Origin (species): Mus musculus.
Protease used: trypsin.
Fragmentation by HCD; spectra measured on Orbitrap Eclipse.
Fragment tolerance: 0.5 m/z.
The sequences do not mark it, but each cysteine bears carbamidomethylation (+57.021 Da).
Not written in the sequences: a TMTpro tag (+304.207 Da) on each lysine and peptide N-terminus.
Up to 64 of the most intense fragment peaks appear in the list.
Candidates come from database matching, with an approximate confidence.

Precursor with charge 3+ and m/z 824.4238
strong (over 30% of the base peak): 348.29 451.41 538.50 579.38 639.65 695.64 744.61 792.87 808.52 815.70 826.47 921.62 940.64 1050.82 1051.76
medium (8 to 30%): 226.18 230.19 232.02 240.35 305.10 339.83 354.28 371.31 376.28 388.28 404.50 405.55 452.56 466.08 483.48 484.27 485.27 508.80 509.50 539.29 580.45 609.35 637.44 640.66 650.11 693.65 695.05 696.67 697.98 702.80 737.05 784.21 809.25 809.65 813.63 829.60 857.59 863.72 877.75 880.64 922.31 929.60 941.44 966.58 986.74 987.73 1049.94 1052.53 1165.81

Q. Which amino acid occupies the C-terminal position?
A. Lysine, i.e. K.

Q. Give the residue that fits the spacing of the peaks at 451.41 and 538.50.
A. It works out to 87.09, which fits serine (S) (residue mass 87.03).

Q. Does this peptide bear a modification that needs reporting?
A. Reportable modification: yes; oxidation on M1.

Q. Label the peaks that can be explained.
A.
  451.41 y1 +K
  538.50 y2 +S
  639.65 y3 +T
  940.64 y6 +DGE
  348.29 b3++ +M[+15.9949]NE
  808.52 b4 +I
  921.62 b5 +L
  1050.82 b6 +E
  693.65 b10-H2O++
  452.56 y1 13C
  640.66 y3 13C
  941.44 y6 13C
  1051.76 b6 13C

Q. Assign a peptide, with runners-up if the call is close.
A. M[+15.9949]NEILEPAANQDGETSK
Chance of being right: 0.99
Competing matches: none

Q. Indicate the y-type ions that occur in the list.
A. y1, y2, y3 and y6.

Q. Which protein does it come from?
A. Ankyrin repeat and SOCS box protein 3 (Asb3, Q9WV72), residues 507 to 523.

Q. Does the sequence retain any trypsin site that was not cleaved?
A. Zero missed sites.

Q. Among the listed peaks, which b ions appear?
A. b3, b4, b5 and b6.